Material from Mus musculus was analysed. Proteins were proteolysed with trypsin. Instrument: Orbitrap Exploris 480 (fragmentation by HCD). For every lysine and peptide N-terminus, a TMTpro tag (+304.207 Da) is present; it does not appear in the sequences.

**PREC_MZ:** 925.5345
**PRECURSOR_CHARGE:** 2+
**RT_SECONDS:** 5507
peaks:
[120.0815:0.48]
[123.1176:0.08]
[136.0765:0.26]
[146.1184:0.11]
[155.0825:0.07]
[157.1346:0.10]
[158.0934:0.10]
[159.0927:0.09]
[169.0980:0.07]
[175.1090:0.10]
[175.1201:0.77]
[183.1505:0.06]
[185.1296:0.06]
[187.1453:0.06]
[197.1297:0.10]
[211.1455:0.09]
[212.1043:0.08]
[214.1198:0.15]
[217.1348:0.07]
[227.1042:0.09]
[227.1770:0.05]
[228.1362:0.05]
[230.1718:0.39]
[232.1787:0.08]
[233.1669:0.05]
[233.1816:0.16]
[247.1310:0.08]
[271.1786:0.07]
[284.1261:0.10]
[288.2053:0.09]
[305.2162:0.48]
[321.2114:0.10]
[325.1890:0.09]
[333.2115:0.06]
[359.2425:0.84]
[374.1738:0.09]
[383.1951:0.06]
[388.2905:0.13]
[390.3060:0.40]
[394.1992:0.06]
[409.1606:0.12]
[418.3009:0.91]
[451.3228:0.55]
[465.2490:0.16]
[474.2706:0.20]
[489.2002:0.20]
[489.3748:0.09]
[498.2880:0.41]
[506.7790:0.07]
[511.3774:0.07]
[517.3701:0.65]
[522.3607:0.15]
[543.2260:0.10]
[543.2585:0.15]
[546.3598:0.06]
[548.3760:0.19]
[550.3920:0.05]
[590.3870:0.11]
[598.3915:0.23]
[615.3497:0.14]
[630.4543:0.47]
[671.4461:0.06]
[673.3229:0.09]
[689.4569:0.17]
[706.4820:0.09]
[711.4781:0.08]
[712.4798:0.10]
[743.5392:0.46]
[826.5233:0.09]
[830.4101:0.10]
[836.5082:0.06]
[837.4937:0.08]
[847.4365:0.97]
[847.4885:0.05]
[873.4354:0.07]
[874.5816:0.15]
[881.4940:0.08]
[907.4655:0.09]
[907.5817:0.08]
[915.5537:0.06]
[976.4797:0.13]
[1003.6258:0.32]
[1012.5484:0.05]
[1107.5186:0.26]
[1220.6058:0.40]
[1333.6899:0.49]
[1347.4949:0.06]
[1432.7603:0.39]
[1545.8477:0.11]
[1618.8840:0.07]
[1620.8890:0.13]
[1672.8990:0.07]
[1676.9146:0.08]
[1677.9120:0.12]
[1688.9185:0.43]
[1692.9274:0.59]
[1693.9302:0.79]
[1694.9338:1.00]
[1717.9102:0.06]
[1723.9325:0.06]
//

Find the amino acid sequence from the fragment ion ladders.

The precursor has m/z 925.5345 and charge 2+, which gives a neutral mass of 1849.054 Da.

The y ladder begins at 19.018 (water plus a proton) and is read from the C-terminus:
y1 175.1201: +156.1023 = R
y2 288.2053: +113.0852 = L/I
y3 359.2425: +71.0372 = A
y4 474.2706: +115.0281 = D
y? 847.4365: +373.1659 = residues not identified by this step
y? 976.4797: +129.0432 = E
y? 1107.5186: +131.0389 = M
y? 1220.6058: +113.0872 = L/I
y? 1333.6899: +113.0841 = L/I
y? 1432.7603: +99.0704 = V
The last y ion falls 417.30 short of MH+, which corresponds to L/I with the terminal +304.21

b ions: N-terminus first, starting mass one proton (1.007):
b1 418.3009: +417.2936 = L/I with the terminal +304.21
b2 517.3701: +99.0692 = V
b3 630.4543: +113.0842 = L/I
b4 743.5392: +113.0849 = L/I
b5 874.5816: +131.0424 = M
b6 1003.6258: +129.0442 = E

Reading, N- to C-terminus: LVLLME[373.1659]DALR (unresolved stretches are given as masses). L is written for L/I.

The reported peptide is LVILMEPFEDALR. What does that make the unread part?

PFE weighs 373.164, for the gap of 373.1659.
Total: 1849.034 Da calculated, 1849.054 Da from the precursor.

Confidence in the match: near certain, 99%
Annotated peaks: 847.4365 [y7] | 418.3009 [b1] | 359.2425 [y3] | 175.1201 [y1] | 517.3701 [b2] | 1333.6899 [y11] | 120.0815 [imm(F)] | 305.2162 [cleaved tag] | 630.4543 [b3] | 743.5392 [b4] | 1220.6058 [y10] | 390.3060 [a1] | 1432.7603 [y12] | 1003.6258 [b6] | 1107.5186 [y9] | 489.2002 [int(PFED)] | 474.2706 [y4] | 874.5816 [b5] | 976.4797 [y8] | 830.4101 [y7-NH3] | 158.0934 [y1-NH3] | 157.1346 [int(AL-CO)] | 288.2053 [y2] | 489.3748 [a2] | 374.1738 [int(LME)] | 673.3229 [int(PFEDAL)] | 227.1042 [int(EP)] | 271.1786 [y2-NH3] | 185.1296 [int(AL)] | 227.1770 [int(IL)]